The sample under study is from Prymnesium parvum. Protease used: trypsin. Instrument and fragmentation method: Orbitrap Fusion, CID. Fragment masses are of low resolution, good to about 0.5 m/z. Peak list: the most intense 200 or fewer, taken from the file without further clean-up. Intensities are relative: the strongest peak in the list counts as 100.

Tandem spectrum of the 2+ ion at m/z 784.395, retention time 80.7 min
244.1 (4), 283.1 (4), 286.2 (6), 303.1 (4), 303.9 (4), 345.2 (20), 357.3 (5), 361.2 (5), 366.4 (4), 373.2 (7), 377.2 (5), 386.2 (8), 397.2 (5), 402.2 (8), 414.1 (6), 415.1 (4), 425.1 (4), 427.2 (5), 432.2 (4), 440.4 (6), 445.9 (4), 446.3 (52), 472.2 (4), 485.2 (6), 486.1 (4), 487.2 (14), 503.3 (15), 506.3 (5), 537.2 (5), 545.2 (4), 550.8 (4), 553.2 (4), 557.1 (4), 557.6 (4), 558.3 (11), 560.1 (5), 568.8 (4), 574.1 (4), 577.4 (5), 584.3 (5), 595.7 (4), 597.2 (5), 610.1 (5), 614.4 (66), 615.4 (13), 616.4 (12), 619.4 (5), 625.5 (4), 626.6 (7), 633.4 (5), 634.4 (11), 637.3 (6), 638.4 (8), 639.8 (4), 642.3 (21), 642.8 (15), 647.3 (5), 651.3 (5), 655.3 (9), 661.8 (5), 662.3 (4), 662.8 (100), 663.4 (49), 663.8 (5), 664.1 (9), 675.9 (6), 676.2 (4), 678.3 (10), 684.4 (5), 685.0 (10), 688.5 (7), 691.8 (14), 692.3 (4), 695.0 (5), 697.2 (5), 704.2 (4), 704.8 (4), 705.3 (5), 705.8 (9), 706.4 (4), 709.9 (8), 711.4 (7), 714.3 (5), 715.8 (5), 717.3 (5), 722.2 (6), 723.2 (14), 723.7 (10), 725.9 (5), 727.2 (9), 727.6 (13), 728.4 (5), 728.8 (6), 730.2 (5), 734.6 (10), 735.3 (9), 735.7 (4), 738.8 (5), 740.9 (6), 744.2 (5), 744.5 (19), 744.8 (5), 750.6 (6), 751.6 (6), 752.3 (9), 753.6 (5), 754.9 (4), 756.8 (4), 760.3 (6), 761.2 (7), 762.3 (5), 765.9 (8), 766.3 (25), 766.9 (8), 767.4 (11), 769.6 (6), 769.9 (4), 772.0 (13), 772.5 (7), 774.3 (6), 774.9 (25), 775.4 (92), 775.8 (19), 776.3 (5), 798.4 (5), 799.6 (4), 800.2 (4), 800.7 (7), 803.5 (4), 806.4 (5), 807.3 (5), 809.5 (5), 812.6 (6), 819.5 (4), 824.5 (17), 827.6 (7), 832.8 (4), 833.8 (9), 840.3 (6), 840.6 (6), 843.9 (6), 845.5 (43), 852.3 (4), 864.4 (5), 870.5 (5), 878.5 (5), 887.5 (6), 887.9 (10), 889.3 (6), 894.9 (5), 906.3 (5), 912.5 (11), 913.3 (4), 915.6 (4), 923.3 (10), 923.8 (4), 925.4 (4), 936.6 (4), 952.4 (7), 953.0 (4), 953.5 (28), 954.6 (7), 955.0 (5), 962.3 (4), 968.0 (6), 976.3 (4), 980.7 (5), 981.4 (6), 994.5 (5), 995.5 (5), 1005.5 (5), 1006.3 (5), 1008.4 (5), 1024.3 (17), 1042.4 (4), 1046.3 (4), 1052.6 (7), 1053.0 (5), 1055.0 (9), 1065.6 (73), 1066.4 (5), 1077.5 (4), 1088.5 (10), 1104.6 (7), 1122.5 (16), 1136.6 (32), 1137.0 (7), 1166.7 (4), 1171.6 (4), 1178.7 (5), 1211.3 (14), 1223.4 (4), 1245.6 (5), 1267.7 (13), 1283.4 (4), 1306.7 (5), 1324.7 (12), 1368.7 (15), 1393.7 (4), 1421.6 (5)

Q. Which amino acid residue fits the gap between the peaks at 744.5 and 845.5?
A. Gap 101.0: threonine (T), residue mass 101.0.

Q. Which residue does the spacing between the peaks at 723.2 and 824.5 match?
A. Between the peaks lies a gap of 101.3, matching threonine (T), for which the residue mass is 101.0.

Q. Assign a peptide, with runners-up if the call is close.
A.
1) AQTMAGYTQAVTGLR 99%

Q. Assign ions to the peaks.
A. 283.1 [b3-H2O] | 345.2 [y3] | 432.2 [b4] | 446.3 [y4] | 485.2 [b5-H2O] | 503.3 [b5] | 616.4 [y6] | 634.4 [y12++] | 685.0 [y13++] | 723.2 [b7] | 744.5 [y7] | 775.4 [prec-H2O++] | 824.5 [b8] | 845.5 [y8] | 952.4 [b9] | 1005.5 [b10-H2O] | 1065.6 [y10] | 1122.5 [b11] | 1136.6 [y11] | 1267.7 [y12] | 1368.7 [y13] | 1393.7 [b14]

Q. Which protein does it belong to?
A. ceramidase (AB1Y20_011492, A0AB34IHK8), residues 225 to 239.

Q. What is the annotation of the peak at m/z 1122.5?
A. Ion b11 is the peak at m/z 1122.5: the first 11 residues (AQTMAGYTQAV), charge 1+.

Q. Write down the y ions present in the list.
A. y3, y4, y6, y7, y8, y10, y11, y12 and y13.

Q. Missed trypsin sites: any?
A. None.